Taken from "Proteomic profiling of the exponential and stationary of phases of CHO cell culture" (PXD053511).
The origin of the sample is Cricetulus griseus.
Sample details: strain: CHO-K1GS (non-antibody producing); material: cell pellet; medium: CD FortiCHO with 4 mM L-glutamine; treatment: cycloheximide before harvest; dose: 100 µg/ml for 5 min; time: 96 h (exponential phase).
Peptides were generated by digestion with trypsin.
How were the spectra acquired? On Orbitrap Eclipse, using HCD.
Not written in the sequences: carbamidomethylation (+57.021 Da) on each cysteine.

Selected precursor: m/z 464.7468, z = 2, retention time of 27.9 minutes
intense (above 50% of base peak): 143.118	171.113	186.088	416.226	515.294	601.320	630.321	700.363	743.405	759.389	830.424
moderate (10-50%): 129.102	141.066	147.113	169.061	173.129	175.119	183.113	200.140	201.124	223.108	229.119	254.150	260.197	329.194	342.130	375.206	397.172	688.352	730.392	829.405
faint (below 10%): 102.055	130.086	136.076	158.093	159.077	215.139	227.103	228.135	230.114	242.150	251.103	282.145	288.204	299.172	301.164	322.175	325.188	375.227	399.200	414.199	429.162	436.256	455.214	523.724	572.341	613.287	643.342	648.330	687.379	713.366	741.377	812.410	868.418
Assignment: ANIDVSGPR
ID confidence: confident
Modifications: none; Monoisotopic mass: 927.4774 Da; Error: +1.8 ppm; Matched intensity: 33%; Backbone bonds with an ion: 6 of 8; Observed mass: 927.479 Da
Assigned peaks: a2 158.093, b2-NH3 169.061, y1 175.119, b2 186.088, b3-NH3 282.145, b3 299.172, y3 329.194, b4-NH3 397.172, y4-NH3 399.200, b4 414.199, y4 416.226, y5 515.294, y6 630.321, y7 743.405
Likely also present: VAASPEDLK (2+, m/z 465.25): y1 147.113, b2 171.113, b3 242.150, y2 260.197, y3 375.227, y5 601.320, y6 688.352, y7 759.389, y8 830.424